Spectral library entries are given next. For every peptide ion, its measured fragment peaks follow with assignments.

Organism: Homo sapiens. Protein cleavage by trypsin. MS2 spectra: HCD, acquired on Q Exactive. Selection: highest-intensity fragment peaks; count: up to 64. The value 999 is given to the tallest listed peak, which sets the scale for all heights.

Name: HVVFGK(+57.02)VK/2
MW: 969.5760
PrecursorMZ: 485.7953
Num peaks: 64
110.072 835 imm. H
110.079 24
116.070 12
120.081 55 imm. F
129.103 234 y1-18
130.087 76 y1-17
136.076 53
138.066 97
141.103 47
143.081 11
147.113 116 y1
164.118 108
166.061 15
169.097 36
171.076 27
171.148 14 internal VV-28
175.119 61
181.097 42
186.124 104
192.114 45
199.144 13 internal VV
209.140 999 a2
209.156 14
209.161 13
213.124 69
216.099 15
226.119 130
237.110 13
237.135 649 b2
237.160 11
243.146 51 internal GK(+57.02)
246.181 48 y2
318.193 169 y5^2
325.188 11
326.700 112
336.203 85 b3
340.699 24
342.215 31 internal GK(+57.02)V
354.696 85 b6-17^2
373.186 51
390.213 64 internal FGK(+57.02)
398.746 27
404.229 15 b7-17^2
431.299 29 y3
444.260 11
463.284 15
472.258 44
476.793 13 prec-18^2
477.867 26
488.320 86 y4
489.277 99
540.296 14 b5
560.356 28
571.326 36
582.796 13
588.351 125
635.389 173 y5
662.813 38
687.419 31
716.451 13
725.406 47 b6
734.456 570 y6
824.476 22 b7
833.525 179 y7
Est. probability: 0.90

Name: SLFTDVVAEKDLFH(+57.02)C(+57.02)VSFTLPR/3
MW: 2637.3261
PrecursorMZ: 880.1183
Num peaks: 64
120.081 745 imm. F
129.102 222
136.076 192
167.093 97
169.133 129
173.128 678 a2
175.119 172 y1
183.149 170
185.165 222
187.144 378
201.123 468 b2
211.144 118
213.160 322
215.139 156
217.132 99
272.171 120 y2
282.181 381
300.191 361
326.171 465
348.192 141 b3
364.149 160 internal FTD
395.266 92
433.171 105
546.255 122 b5-18
564.265 90 b5
587.295 106 y9^2
672.867 82
673.368 360
675.296 82
720.404 136 y6
764.721 111
775.383 96
813.411 164 y20^3
814.867 225
819.473 104 y7
838.933 143 y13^2
859.464 117
903.457 128 y14^2
930.502 224
931.504 256
938.973 418 y15^2
967.457 82
979.507 236 y8
988.506 320 y16^2
1020.061 185
1020.561 388
1038.043 139 y17^2
1070.547 97
1095.554 186 y18^2
1100.606 119
1101.613 188
1118.618 178
1146.080 215 y19^2
1147.108 383
1147.624 195
1173.585 177 y9
1211.651 184
1219.618 140 y20^2
1220.600 149
1248.683 110
1320.648 106 y10
1344.729 295
1345.729 999
1545.851 81
Est. probability: 0.90